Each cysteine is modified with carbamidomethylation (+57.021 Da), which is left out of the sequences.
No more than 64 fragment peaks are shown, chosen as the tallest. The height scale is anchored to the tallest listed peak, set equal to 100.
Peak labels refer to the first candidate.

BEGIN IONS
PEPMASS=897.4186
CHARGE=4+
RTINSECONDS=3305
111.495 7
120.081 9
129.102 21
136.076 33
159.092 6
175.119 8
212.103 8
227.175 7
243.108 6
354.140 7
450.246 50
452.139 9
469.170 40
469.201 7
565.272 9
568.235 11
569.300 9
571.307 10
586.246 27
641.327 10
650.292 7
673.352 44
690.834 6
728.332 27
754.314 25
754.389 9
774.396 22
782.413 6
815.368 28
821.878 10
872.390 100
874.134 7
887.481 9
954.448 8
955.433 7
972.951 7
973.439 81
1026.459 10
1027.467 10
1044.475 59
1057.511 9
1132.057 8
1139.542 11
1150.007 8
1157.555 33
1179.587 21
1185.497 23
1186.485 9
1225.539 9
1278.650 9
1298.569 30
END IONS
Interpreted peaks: [(175.119, "y1 +R"), (450.246, "y4 +GFA"), (565.272, "y5 +D"), (728.332, "y6 +Y"), (815.368, "y7 +S"), (872.390, "y8 +G"), (973.439, "y9 +T"), (1044.475, "y10 +A"), (1157.555, "y11 +L"), (972.951, "y18^2"), (586.246, "b6"), (821.878, "b16^2"), (955.433, "y9-18"), (1026.459, "y10-18"), (1139.542, "y11-18"), (354.140, "b4-18"), (469.170, "b5-18"), (568.235, "b6-18"), (1150.007, "b22-18^2"), (227.175, "LL internal"), (243.108, "GGQ internal"), (641.327, "PSNKDV internal"), (120.081, "imm. F"), (136.076, "imm. Y"), (159.092, "imm. W"), (1027.467, "y10-18 M+1")]
Best hit: EGGQDVPSNKDVTSLDWNSEGTLLATGSYDGFAR
ID confidence: probable
Runners-up: nothing close
Molecular formula: C153H232N42O58
Calculated monoisotopic mass: 3585.6496 Da
Mass error: -1.2 ppm
Cleavages seen: 11 of 33
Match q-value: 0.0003
Residues whose order the peaks leave open: E1-V6, P7-D16, W17-L23, G31-A33

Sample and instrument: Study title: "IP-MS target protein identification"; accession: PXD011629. Monoclonal antibodies were used to immunoprecipitate their target proteins from cell culture extracts, maize or zebrafish tissue lysates. The specific bands, identified by comparison with a negative antibody control on SDS-PAGE and Western blot, were excised and analysed by LC-MS/MS to identify the antigen. Experimental condition: material: SDS-PAGE gel band of immunoprecipitate; treatment: immunoprecipitation with monoclonal antibody; extract: antibody pull-down, in-gel digest. The peptides result from digestion with trypsin. Which fragmentation method? HCD.